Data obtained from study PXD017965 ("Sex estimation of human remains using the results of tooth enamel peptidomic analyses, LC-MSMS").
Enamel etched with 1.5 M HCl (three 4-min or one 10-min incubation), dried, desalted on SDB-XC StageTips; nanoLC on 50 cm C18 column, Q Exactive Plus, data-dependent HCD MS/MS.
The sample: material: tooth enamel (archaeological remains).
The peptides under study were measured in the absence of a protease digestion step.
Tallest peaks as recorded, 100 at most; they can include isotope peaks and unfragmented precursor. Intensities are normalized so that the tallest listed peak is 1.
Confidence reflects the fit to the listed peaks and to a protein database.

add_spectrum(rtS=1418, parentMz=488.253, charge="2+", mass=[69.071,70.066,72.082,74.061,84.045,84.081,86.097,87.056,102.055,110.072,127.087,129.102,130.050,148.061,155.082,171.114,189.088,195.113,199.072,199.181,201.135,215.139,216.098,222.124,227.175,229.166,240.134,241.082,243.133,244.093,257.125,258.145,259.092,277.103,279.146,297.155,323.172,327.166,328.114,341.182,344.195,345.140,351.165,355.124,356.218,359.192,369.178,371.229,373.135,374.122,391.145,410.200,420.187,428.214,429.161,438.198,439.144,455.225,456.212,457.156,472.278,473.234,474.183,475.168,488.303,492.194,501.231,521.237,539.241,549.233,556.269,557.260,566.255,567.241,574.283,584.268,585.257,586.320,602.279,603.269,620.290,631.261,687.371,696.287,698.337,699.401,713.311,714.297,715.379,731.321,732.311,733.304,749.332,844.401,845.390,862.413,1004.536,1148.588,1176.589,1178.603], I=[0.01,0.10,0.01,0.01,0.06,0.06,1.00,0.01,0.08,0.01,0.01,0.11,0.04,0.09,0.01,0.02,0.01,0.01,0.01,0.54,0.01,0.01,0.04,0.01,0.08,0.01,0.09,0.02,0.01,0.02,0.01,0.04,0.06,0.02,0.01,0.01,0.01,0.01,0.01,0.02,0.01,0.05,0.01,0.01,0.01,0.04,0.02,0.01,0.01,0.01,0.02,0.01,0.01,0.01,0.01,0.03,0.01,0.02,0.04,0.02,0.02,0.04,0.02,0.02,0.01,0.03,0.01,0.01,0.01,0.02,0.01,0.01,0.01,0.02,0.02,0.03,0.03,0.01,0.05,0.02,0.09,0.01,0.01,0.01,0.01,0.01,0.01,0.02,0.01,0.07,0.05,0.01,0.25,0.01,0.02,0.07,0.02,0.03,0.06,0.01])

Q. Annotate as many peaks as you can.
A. 148.061 [y1 +E]; 277.103 [y2 +E]; 391.145 [y3 +N]; 492.194 [y4 +T]; 620.290 [y5 +K]; 749.332 [y6 +E]; 862.413 [y7 +I]; 227.175 [b2 +LI]; 356.218 [b3 +E]; 699.401 [b6 +KTN]; 130.050 [y1-H2O]; 259.092 [y2-H2O]; 373.135 [y3-H2O]; 374.122 [y3-NH3]; 474.183 [y4-H2O]; 475.168 [y4-NH3]; 602.279 [y5-H2O]; 731.321 [y6-H2O]; 732.311 [y6-NH3]; 844.401 [y7-H2O]; 845.390 [y7-NH3]; 199.181 [a2]; 215.139 [internal IE-CO]; 216.098 [internal TN]; 240.134 [internal EK-H2O]; 243.133 [internal IE]; 244.093 [internal NE]; 258.145 [internal EK]; 341.182 [internal EKT-H2O]; 344.195 [internal KTN]; 345.140 [internal TNE]; 359.192 [internal EKT]; 371.229 [internal IEK]; 472.278 [internal IEKT]; 473.234 [internal EKTN]; 74.061 [T immonium]; 84.045 [E-H2O immonium]; 84.081 [K-NH3 immonium]; 86.097 [L/I immonium]; 87.056 [N immonium]; 102.055 [E immonium]

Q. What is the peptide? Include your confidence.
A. LIEKTNEE
Match confidence: 99%

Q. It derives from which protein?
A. Clusterin (CLU, P10909), residues 59 to 66.

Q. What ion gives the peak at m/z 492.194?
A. m/z 492.194: y4, the last 4 residues (TNEE), charge 1+.

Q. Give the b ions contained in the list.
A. b2, b3 and b6.